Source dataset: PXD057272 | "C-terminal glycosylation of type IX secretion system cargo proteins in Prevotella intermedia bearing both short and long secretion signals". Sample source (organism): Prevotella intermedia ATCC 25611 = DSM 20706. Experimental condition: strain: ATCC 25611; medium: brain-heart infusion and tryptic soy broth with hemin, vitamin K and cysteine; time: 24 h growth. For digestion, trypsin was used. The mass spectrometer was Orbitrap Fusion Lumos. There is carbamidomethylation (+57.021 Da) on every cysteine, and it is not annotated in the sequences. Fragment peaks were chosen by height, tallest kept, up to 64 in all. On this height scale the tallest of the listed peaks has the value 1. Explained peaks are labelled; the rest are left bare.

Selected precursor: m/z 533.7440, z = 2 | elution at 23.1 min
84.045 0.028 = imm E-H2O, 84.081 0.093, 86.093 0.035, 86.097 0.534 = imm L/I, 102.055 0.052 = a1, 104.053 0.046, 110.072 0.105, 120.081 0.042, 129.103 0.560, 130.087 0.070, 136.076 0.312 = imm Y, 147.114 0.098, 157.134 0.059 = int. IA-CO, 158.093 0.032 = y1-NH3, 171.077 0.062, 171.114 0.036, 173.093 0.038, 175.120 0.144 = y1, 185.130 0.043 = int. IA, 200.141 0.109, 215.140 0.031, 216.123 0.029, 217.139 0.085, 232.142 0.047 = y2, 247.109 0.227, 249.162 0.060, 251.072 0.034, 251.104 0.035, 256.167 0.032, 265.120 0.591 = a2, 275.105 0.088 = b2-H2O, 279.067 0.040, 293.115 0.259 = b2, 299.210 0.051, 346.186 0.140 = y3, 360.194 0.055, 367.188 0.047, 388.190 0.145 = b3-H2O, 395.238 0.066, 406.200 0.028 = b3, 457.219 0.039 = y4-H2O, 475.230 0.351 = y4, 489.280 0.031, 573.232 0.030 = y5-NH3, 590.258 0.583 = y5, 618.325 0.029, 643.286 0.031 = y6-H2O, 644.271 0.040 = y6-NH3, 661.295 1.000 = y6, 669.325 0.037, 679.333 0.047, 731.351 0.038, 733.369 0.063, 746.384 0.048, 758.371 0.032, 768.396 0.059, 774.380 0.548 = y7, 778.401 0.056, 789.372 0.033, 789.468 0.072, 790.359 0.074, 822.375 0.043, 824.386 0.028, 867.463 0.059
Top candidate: EYIADENGR 0.50; or EYLADENGR 0.50
The I/L forms fit the peaks equally well.
Measured neutral mass: 1065.473 Da